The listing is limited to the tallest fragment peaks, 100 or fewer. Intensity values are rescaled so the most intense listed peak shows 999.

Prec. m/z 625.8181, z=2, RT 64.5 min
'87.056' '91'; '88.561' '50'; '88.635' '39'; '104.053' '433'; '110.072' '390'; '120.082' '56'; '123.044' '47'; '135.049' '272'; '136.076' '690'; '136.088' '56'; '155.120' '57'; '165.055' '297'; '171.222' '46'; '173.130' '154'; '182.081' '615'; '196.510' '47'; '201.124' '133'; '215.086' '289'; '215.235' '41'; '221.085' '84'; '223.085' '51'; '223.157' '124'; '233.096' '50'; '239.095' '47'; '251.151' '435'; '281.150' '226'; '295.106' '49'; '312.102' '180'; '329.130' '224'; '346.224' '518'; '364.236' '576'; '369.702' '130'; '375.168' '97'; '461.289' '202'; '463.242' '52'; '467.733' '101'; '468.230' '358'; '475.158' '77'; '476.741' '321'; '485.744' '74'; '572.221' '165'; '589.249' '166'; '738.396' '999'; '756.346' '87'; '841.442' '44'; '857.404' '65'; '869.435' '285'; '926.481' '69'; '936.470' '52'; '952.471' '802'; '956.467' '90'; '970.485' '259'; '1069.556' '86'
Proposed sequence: HLLPYNMTVY, secure, 99%
Modifications: none
Formula: C59H87N13O15S
Calculated monoisotopic mass: 1249.6165 Da
Mass error: +4.1 ppm
Backbone bonds with an ion: 7 of 9
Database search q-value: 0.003
Source protein: E3 ubiquitin-protein ligase TRIP12 (TRIP12, Q14669)
Position in protein: 1351-1360
Identified fragments:
ion	m/z
y1	182.081
y2	281.150
b2	251.151
b3	364.236
b4	461.289
b6	738.396
b6++	369.702
b7	869.435
b8	970.485
b8++	485.744
b9	1069.556
b3-H2O	346.224
b8-H2O	952.471
b8-H2O++	476.741
a2	223.157
a7	841.442
TV-CO internal	173.130
TV internal	201.124
MT-H2O internal	215.086
MT internal	233.096
PYN internal	375.168
Imm-N	87.056
Imm-M	104.053
Imm-H	110.072
Imm-Y	136.076

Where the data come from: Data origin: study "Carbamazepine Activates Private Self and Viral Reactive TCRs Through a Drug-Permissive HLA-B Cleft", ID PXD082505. The sample was taken from Homo sapiens. The study asks whether carbamazepine changes the HLA class I peptide repertoire of risk and non-risk HLA-B alleles, as part of explaining allele- and T-cell receptor-dependent carbamazepine hypersensitivity. Monoallelic 721.221 cells expressing HLA-B*15:02, HLA-B*57:01, HLA-B*58:01 or a B*58:01 T45M/E46A mutant were cultured without drug, with carbamazepine or with abacavir. Their HLA-bound peptides were profiled by immunopeptidomics (MAPPs). Recorded for this sample: strain: 721.221 B-lymphoblastoid cell line (monoallelic HLA); material: cells; genotype: HLA-B*15:02; treatment: no drug; extract: HLA class I-bound peptides (W6/32 immunoprecipitation, acid elution). These peptides were analyzed without prior protease digestion. Run on Orbitrap Fusion, fragmented with HCD.